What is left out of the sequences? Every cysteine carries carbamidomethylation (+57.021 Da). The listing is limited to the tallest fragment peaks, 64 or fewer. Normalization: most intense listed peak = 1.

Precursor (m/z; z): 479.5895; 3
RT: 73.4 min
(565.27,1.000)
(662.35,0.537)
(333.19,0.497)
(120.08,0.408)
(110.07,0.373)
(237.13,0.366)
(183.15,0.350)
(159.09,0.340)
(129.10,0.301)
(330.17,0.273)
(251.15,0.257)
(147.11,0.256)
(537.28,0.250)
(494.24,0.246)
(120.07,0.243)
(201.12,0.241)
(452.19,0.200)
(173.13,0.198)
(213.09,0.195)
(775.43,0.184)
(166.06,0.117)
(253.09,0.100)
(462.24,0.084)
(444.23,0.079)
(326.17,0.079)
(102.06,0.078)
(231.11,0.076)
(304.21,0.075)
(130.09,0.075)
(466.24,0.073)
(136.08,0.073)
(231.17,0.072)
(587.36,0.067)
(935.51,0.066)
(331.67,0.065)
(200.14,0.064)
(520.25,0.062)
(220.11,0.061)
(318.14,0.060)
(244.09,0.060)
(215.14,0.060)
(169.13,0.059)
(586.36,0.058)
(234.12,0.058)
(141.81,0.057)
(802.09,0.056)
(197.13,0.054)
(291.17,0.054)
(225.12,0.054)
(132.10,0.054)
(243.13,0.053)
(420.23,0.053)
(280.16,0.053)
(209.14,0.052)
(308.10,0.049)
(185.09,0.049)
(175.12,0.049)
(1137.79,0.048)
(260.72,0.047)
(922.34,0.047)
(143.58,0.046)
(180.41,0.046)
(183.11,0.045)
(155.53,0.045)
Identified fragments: y1 147.11, y2 333.19, y3 462.24, y5 662.35, y6 775.43, b2 251.15, b5 494.24, b6 565.27, b7^2+ 331.67, y1-18 129.10, y1-17 130.09, y3-18 444.23, a5 466.24, a6 537.28, IS-28 internal 173.13, IS-18 internal 183.11, IS internal 201.12, LE-28 internal 215.14, LE-18 internal 225.12, LE internal 243.13, DGA internal 244.09, HD internal 253.09, SLE internal 330.17, immonium E 102.06, immonium H 110.07, immonium W 159.09
Possible peptides: {"IHDGAAPISLEWK": "99%"}
Elemental formula: C66H101N17O19; Mass error: +0.5 ppm; Bonds covered: 8 of 12; Protein's organism: Homo sapiens; Specificity: one end was not made by the enzyme

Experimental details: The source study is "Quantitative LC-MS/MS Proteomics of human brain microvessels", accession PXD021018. The specimen is from Homo sapiens. Experimental condition: material: brain microvessels; extract: tryptic peptides (FASP). Digestion of the proteins employed trypsin. Instrument and fragmentation method: Q Exactive HF, HCD.